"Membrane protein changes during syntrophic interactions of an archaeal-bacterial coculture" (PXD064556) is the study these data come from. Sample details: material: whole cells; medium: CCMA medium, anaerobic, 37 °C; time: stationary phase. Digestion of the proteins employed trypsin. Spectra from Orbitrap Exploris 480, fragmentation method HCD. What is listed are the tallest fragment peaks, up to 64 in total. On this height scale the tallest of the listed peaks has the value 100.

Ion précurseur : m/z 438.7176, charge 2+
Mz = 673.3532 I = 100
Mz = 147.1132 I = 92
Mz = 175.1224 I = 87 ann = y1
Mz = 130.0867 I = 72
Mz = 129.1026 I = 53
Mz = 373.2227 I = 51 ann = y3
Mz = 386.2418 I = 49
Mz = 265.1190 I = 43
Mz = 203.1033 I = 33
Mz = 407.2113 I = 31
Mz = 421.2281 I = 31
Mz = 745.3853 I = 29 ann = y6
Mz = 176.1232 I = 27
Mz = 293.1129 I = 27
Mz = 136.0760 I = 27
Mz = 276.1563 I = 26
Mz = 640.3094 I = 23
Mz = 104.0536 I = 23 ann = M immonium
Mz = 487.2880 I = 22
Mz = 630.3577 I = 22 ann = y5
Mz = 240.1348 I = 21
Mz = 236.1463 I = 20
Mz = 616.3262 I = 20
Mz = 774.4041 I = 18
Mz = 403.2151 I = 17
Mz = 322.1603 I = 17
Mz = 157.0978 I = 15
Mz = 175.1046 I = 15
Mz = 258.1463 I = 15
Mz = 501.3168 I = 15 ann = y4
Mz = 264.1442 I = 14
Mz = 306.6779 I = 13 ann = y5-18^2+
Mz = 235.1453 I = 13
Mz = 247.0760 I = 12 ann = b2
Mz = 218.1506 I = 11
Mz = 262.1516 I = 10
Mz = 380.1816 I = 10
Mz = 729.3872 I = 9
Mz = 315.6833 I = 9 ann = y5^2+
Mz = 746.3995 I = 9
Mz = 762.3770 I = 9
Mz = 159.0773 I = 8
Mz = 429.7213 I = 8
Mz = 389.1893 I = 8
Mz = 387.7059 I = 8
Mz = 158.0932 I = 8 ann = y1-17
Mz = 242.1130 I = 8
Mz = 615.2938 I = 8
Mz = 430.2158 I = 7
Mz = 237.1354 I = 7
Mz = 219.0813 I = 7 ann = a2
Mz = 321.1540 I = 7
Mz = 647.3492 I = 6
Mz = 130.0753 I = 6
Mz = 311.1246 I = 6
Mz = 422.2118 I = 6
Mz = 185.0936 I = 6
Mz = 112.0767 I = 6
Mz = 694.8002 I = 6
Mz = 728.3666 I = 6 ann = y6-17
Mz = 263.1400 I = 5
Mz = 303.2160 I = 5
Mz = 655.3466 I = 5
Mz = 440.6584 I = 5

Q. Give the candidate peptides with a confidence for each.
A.
- MDEKPTR: 0.98
Probable second peptide in the scan: TTGETPAAK (2+, m/z 438.23): y1 147.1132, b2 203.1033, y2 218.1506, y4 386.2418, y5 487.2880, y7 673.3532, y8 774.4041